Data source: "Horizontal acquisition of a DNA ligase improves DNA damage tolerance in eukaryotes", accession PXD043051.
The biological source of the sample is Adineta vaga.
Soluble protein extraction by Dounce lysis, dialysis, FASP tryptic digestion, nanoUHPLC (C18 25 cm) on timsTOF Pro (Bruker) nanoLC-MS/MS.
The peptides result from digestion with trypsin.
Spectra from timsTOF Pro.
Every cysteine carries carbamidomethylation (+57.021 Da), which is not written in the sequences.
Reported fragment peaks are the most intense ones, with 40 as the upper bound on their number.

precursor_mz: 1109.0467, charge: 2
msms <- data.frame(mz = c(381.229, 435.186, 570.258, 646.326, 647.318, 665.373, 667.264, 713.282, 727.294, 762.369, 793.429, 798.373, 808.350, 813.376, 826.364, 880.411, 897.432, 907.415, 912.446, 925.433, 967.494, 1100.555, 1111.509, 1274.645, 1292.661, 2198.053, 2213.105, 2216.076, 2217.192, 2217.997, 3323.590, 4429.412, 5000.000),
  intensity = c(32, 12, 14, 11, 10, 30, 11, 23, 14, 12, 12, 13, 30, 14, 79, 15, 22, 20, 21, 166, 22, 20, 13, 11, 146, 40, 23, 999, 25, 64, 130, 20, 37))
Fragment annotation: 381.229: y3, 435.186: b4, 665.373: y6, 713.282: b6, 793.429: y7, 798.373: a7, 808.350: b7-H2O, 826.364: b7, 897.432: a8, 907.415: b8-H2O, 925.433: b8, 967.494: y9, 1274.645: y12-H2O, 1292.661: y12
First choice: VGDYYDLVPLDSSQANVPHK
Confidence: 0.90
Modifications: none | Chemical formula: C99H149N25O33 | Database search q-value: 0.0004 | Protein match: Pan3 C-terminal knob domain-containing protein (XAT740_LOCUS58062, A0A816FZL7) | Position in protein: 18-37 | Neutral mass: 2216.079 Da